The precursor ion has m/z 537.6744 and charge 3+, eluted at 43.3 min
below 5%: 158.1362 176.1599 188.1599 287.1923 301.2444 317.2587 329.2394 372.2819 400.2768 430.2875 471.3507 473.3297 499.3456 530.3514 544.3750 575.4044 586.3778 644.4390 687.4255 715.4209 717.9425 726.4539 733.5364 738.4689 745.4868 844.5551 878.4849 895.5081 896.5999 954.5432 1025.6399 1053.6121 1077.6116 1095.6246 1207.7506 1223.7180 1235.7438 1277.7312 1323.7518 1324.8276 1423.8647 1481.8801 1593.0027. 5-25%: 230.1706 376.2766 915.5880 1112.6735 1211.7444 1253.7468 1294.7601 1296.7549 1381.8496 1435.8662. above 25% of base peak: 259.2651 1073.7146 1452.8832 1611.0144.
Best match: [TMT6plex]-GLVSEYK[TMT6plex]K[TMT6plex]
Confidence: strong, 90%
Elemental formula: C66[13C]12H130N13[15N]3O19
Mass error: +0.1 ppm
Backbone bonds with an ion: 7 of 7
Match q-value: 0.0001
Protein match: D-alanyl-D-alanine carboxypeptidase DacA (dacA, P08750)
Protein positions: 244-251
Organism: Bacillus subtilis
Order not shown by the fragments: none
Peak labels:
- 1611.01: prec
- 230.17: intact tag
- 1112.67: y5
- 376.28: y1
- 1211.74: y6
- 896.60: y3
- 400.28: b2
- 715.42: b5
- 499.35: b3
- 287.19: b1
- 372.28: a2
- 1324.83: y7
- 1235.74: b7
- 878.48: b6
- 586.38: b4
- 1025.64: y4
- 733.54: y2
- 687.43: a5
- 1207.75: a7
- 471.35: a3

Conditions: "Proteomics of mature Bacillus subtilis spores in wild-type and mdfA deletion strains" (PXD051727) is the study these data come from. Sample origin: Bacillus subtilis PY79. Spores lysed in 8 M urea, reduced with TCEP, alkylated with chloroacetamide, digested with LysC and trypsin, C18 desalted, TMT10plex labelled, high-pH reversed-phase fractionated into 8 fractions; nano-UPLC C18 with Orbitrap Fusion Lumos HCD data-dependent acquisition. Experimental condition: strain: PY79; material: mature spores; extract: high pH reversed-phase peptide fraction; fraction: 6. Digested with trypsin.